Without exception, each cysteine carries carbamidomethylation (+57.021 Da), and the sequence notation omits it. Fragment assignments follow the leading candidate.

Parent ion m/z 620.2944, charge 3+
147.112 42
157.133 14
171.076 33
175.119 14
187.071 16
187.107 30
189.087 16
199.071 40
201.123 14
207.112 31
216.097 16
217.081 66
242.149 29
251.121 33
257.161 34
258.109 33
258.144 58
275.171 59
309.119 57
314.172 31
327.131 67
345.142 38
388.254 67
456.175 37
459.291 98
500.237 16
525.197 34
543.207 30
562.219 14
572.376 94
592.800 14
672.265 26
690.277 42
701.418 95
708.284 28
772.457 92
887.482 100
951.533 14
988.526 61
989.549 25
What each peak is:
y1	147.112
DA internal	187.071
a2	189.087
b2-H2O	199.071
SQ internal	216.097
b2	217.081
LQ internal	242.149
y2-H2O	257.161
QE internal	258.109
y2-NH3	258.144
y2	275.171
AEL internal	314.172
b3-H2O	327.131
b3	345.142
y3	388.254
b4-H2O	456.175
y4	459.291
b5-H2O	543.207
y5	572.376
b6-H2O	690.277
y6	701.418
b6	708.284
y7	772.457
y8	887.482
y9	988.526
Match: ESQESFYTDAELALQK
Chance of being right: 99%
PTMs: none; Molecular formula: C81H123N19O31; Calculated mass: 1857.8632 Da; Precursor error: -1.0 ppm; Explained intensity: 78%; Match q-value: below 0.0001; Protein: Uncharacterized protein (B9G79_17540, A0A1Z3NCP8); Position in protein: 323-338; Protein's organism: Bdellovibrio bacteriovorus; Order taken from the database: E1-S2, E4-F6

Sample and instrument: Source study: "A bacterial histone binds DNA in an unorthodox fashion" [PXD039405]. Sample details: organism: Bdellovibrio bacteriovorus; material: cells; extract: whole cell extract; method: Q Exactive, HCD, 120 min gradient. The peptides come from proteins digested with trypsin. Spectra were acquired by HCD fragmentation.